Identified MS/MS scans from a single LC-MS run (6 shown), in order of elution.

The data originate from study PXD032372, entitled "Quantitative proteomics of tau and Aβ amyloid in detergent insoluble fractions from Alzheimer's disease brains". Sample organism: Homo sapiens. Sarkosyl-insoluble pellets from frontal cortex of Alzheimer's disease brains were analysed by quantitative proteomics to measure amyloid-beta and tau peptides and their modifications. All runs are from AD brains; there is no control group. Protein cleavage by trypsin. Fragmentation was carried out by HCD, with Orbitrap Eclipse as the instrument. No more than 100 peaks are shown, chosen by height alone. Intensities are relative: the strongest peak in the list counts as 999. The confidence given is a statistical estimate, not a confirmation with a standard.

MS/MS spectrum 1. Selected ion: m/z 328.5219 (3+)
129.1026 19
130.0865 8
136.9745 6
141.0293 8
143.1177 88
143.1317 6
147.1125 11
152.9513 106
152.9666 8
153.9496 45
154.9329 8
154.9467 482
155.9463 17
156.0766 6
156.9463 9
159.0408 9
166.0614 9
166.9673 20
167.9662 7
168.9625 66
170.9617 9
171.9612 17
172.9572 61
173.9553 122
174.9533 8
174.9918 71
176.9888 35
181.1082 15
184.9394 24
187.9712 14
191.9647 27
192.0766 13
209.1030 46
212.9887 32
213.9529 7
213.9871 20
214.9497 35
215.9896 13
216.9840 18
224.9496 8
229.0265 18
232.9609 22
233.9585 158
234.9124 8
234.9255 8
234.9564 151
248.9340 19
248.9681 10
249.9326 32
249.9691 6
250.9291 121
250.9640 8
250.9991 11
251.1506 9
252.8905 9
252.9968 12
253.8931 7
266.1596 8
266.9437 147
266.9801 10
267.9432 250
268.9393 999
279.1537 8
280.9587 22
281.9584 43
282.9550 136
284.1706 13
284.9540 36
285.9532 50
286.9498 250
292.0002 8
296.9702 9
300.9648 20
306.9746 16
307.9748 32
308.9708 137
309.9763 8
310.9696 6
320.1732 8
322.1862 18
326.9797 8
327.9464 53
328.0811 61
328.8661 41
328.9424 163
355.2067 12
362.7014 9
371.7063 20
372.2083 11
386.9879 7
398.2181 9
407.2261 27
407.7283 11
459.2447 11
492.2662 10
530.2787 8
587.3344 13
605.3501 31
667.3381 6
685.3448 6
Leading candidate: GLAHLHAHK (confidence 90%)
Chemical formula: C44H70N16O10; Monoisotopic mass: 982.5461 Da; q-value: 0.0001; Protein match: Misshapen-like kinase 1 (MINK1, Q8N4C8)
Marked peaks: [(147.1125, "y1"), (284.1706, "y2"), (355.2067, "y3"), (492.2662, "y4"), (605.3501, "y5"), (371.7063, "y6^2"), (407.2261, "y7^2"), (129.1026, "y1-H2O"), (130.0865, "y1-NH3"), (266.1596, "y2-H2O"), (143.1177, "a2"), (372.2083, "y6^2 isotope"), (407.7283, "y7^2 isotope")]

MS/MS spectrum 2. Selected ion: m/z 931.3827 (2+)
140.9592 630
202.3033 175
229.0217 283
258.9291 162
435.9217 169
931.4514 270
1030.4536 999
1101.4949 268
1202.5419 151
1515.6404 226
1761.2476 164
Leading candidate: GC(+57.02)EPDTTAPSGQNENER (confidence 90%)
Chemical formula: C71H112N24O33S; Monoisotopic mass: 1860.7544 Da; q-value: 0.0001; Protein match: Voltage-dependent R-type calcium channel subunit alpha-1E (CACNA1E, Q15878)
Marked peaks: [(1030.4536, "y9"), (1101.4949, "y10"), (1202.5419, "y11"), (1515.6404, "y14")]

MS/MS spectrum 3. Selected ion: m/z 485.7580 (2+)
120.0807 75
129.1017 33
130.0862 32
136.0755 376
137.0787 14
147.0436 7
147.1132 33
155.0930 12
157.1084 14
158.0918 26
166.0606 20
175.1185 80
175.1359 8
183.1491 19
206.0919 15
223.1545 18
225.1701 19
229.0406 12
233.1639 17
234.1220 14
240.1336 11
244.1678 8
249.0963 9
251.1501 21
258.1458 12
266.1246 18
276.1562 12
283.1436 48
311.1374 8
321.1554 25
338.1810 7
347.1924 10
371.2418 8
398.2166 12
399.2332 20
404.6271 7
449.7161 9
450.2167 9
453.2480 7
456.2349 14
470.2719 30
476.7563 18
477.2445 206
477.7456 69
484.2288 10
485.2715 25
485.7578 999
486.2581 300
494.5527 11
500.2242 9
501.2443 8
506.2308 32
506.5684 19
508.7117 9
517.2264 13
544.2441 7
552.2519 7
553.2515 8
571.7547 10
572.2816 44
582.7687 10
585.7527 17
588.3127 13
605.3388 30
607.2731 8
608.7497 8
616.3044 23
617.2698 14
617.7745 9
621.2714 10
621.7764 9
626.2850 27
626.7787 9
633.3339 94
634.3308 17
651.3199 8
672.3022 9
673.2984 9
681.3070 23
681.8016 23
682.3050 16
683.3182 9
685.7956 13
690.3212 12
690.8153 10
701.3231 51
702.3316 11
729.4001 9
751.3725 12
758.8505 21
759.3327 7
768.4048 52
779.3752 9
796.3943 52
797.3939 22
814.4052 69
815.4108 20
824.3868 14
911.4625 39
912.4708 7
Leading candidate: RLEAYYR (confidence 99%)
Chemical formula: C44H67N13O12; Monoisotopic mass: 969.5032 Da; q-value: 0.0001; Protein match: Adenylate kinase isoenzyme 5 (AK5, Q9Y6K8)
Marked peaks: [(175.1185, "y1"), (338.1810, "y2"), (501.2443, "y3"), (572.2816, "y4"), (701.3231, "y5"), (814.4052, "y6"), (399.2332, "b3"), (470.2719, "b4"), (633.3339, "b5"), (796.3943, "b6"), (157.1084, "y1-H2O"), (158.0918, "y1-NH3"), (321.1554, "y2-NH3"), (683.3182, "y5-H2O"), (453.2480, "b4-NH3"), (616.3044, "b5-NH3"), (779.3752, "b6-NH3"), (371.2418, "a3"), (605.3388, "a5"), (768.4048, "a6"), (476.7563, "precursor-H2O^2"), (477.2445, "precursor-NH3^2"), (485.7578, "precursor^2"), (136.0755, "imm. Y"), (137.0787, "imm. Y isotope"), (477.7456, "precursor-NH3^2 isotope"), (486.2581, "precursor^2 isotope"), (702.3316, "y5 isotope"), (797.3939, "b6 isotope"), (815.4108, "y6 isotope")]

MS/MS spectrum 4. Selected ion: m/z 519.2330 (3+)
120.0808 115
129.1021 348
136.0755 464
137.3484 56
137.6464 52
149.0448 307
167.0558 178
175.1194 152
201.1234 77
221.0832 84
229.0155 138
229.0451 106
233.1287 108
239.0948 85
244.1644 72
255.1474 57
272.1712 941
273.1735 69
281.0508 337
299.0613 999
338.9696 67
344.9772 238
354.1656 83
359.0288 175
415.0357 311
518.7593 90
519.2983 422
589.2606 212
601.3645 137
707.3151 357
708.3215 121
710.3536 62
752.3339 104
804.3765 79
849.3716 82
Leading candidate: KVGC(+57.02)FDPYSDDPR (confidence 90%)
Chemical formula: C67H98N18O23S; Monoisotopic mass: 1554.6773 Da; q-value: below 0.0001; Protein match: Lethal(2) giant larvae protein homolog 1 (LLGL1, Q15334)
Marked peaks: [(175.1194, "y1"), (272.1712, "y2"), (589.2606, "y5"), (752.3339, "y6"), (849.3716, "y7"), (707.3151, "b6"), (354.1656, "b6^2"), (804.3765, "b7"), (255.1474, "y2-NH3"), (120.0808, "imm. F"), (136.0755, "imm. Y"), (273.1735, "y2 isotope"), (708.3215, "b6 isotope")]

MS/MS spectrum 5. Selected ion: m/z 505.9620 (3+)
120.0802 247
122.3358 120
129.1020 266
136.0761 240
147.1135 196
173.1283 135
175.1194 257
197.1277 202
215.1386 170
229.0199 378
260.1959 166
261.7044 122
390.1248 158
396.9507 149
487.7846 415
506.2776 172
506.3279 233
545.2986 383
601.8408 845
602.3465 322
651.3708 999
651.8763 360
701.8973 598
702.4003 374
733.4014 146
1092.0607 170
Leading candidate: ITVLDQHLRPPAR (confidence 99%)
Chemical formula: C67H114N22O18; Monoisotopic mass: 1514.8681 Da; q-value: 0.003; Protein match: Alpha-tubulin N-acetyltransferase 1 (ATAT1, Q5SQI0)
Marked peaks: [(175.1194, "y1"), (487.7846, "y8^2"), (545.2986, "y9^2"), (601.8408, "y10^2"), (651.3708, "y11^2"), (701.8973, "y12^2"), (215.1386, "b2"), (197.1277, "b2-H2O"), (602.3465, "y10^2 isotope"), (651.8763, "y11^2 isotope"), (702.4003, "y12^2 isotope")]

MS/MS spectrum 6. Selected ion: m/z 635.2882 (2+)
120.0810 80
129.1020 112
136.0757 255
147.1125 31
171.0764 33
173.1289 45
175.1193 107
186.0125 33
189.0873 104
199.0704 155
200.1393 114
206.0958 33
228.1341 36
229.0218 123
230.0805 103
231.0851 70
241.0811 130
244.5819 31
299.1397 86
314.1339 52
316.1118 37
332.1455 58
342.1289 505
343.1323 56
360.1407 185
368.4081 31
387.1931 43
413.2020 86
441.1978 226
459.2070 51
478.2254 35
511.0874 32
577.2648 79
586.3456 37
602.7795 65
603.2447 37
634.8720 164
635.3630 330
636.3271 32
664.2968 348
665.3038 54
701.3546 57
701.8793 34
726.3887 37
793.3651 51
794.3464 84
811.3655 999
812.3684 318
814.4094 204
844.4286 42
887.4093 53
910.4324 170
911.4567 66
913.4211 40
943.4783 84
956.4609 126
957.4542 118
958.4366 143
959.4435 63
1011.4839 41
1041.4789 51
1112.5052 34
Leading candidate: (+42.01)-TDTVFSNSSNR (confidence 99%)
Chemical formula: C51H80N16O22; Monoisotopic mass: 1268.5633 Da; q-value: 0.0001; Protein match: Rabphilin-3A (RPH3A, Q9Y2J0)
Marked peaks: [(175.1193, "y1"), (577.2648, "y5"), (664.2968, "y6"), (811.3655, "y7"), (910.4324, "y8"), (1011.4839, "y9"), (360.1407, "b3"), (459.2070, "b4"), (793.3651, "y7-H2O"), (794.3464, "y7-NH3"), (241.0811, "b2-H2O"), (342.1289, "b3-H2O"), (441.1978, "b4-H2O"), (332.1455, "a3"), (120.0810, "imm. F"), (343.1323, "b3-H2O isotope"), (665.3038, "y6 isotope"), (812.3684, "y7 isotope")]